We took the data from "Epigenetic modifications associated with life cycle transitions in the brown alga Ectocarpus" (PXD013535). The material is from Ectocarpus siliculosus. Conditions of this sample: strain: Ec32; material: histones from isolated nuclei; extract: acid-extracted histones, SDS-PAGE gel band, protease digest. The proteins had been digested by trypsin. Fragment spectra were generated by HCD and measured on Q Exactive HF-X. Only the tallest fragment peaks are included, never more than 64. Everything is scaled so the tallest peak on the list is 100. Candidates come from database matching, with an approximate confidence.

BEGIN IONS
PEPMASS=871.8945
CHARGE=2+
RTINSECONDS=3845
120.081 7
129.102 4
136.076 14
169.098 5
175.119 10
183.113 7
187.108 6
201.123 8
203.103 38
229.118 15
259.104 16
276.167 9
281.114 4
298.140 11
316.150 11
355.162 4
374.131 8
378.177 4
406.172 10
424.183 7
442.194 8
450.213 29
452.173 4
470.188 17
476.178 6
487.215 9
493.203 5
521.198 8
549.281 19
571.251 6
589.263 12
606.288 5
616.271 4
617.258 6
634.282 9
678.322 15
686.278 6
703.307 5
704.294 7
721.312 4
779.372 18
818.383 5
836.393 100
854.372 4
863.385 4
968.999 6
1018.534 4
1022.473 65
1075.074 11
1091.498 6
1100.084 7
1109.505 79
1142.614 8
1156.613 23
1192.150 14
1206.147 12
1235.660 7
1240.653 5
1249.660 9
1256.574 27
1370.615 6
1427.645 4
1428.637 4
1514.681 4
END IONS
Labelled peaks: 175.119 = y1, 276.167 = y2, 450.213 = y3, 549.281 = y4, 678.322 = y5, 779.372 = y6, 836.393 = y7, 1022.473 = y8, 1109.505 = y9, 1256.574 = y10, 1370.615 = y11, 1427.645 = y12, 1514.681 = y13, 229.118 = b2, 316.150 = b3, 487.215 = b5, 634.282 = b6, 721.312 = b7, 818.383 = y7-18, 1091.498 = y9-18, 298.140 = b3-18, 355.162 = b4-18, 470.188 = b5-17, 616.271 = b6-18, 617.258 = b6-17, 703.307 = b7-18, 704.294 = b7-17, 201.123 = a2, 606.288 = a6, 863.385 = prec-17^2, 259.104 = internal SGN, 374.131 = internal DSGN, 406.172 = internal SGNF, 120.081 = imm(F), 1428.637 = y12 13C
Sequences that fit:
* LDSGNFSWGTEVC[+71.0371]TR (0.90)
Mods: propionamide on C13 | Chemical formula: C74H111N21O26S | Calculated mass: 1741.7730 Da | Error: +0.8 ppm | Matched intensity: 69% | Bond coverage: 13 of 14 | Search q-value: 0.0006 | Protein: 40S ribosomal protein S8 (Esi_0108_0022, D7FHG3) | Location: 60-74 | Organism: Ectocarpus siliculosus | Stretches of unproven order: L1-D2